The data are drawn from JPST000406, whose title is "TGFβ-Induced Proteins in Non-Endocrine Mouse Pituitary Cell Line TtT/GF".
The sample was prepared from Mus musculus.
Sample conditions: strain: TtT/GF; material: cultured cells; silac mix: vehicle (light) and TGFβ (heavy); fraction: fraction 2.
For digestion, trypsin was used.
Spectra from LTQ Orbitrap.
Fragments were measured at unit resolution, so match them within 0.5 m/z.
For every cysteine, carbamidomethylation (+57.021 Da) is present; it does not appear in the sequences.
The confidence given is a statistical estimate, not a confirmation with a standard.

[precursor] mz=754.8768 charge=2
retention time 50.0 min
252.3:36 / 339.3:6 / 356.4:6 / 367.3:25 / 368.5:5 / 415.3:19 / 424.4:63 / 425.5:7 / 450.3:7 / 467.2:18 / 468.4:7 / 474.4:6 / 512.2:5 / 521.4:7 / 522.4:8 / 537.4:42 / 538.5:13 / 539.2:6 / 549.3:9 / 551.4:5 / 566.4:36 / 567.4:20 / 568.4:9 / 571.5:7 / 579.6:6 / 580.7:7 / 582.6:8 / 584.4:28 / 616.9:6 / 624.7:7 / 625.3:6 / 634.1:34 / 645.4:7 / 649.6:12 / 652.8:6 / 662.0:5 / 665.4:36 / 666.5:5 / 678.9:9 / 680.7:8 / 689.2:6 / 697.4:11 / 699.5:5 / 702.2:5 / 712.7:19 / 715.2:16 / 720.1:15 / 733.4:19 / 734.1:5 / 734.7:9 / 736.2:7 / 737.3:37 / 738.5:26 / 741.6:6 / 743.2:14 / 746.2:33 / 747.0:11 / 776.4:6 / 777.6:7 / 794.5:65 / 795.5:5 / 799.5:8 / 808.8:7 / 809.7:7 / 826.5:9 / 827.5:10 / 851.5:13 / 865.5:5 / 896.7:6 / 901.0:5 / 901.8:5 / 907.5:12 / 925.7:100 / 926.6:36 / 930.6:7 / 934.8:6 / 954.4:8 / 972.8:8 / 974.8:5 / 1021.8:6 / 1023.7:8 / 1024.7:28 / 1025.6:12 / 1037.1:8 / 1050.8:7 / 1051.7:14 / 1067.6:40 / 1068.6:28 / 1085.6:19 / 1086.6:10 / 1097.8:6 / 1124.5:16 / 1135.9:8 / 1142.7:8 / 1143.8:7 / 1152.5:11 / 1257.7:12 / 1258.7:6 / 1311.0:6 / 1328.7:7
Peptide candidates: {"ELNQVMEQLGDAR[Label:13C(6)]": 0.99}
Chemical formula: C55[13C]6H103N19O23S
Protein: Structural maintenance of chromosomes protein 1A (Smc1a, Q9CU62)
Residues: 476-488
Precursor neutral mass: 1507.739 Da
Order taken from the database: E1-L2
Matched peaks: y2 at 252.3, b3-18 at 339.3, y3 at 367.3, y3 M+1 at 368.5, y4 at 424.4, y4 M+1 at 425.5, b4-18 at 467.2, y5 at 537.4, y5 M+1 at 538.5, b5-18 at 566.4, b5 at 584.4, y11^2 at 634.1, y6 at 665.4, y6 M+1 at 666.5, b6-18 at 697.4, b6 at 715.2, precursor-18^2 at 746.2, y7-17 at 777.6, y7 at 794.5, y7 M+1 at 795.5, b7-18 at 826.5, b7-17 at 827.5, y8-18 at 907.5, y8 at 925.7, y8 M+1 at 926.6, b8-18 at 954.4, b8 at 972.8, y9 at 1024.7, y9 M+1 at 1025.6, b9-18 at 1067.6, b9 at 1085.6, b9 M+1 at 1086.6, b10-18 at 1124.5, b10 at 1142.7, b10 M+1 at 1143.8, y10 at 1152.5, b11 at 1257.7, b11 M+1 at 1258.7, b12 at 1328.7